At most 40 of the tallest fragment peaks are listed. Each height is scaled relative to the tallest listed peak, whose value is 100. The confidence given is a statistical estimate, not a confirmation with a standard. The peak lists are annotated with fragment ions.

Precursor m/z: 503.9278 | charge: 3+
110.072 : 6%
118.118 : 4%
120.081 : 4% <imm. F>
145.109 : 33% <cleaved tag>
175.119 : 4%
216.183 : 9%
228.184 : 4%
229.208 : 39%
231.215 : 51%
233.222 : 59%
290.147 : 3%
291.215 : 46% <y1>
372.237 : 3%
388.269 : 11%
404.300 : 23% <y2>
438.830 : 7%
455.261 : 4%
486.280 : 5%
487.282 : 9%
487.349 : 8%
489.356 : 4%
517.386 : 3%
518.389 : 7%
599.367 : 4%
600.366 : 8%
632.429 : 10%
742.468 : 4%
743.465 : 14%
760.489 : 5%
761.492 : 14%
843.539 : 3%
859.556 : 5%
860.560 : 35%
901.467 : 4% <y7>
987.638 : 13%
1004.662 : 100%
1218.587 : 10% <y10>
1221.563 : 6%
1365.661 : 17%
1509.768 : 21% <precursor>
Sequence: (+144.10)-FSTESTETGLK(+144.10) + a sodium ion in place of a proton (+21.982 Da) (site open) [tentative]
Precursor neutral mass: 1508.762 Da

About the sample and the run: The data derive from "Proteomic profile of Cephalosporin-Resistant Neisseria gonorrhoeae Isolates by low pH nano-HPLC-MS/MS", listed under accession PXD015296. The sample analysed here came from Neisseria gonorrhoeae. Sample conditions: material: cells; medium: GC agar; time: 20 h growth; extract: whole-cell lysate, tryptic peptides; itraq channels: reference strain ATCC 49226 (114) and three cephalosporin-resistant clinical isolates (115, 116, 117). Digest: trypsin. Instrument | Q Exactive.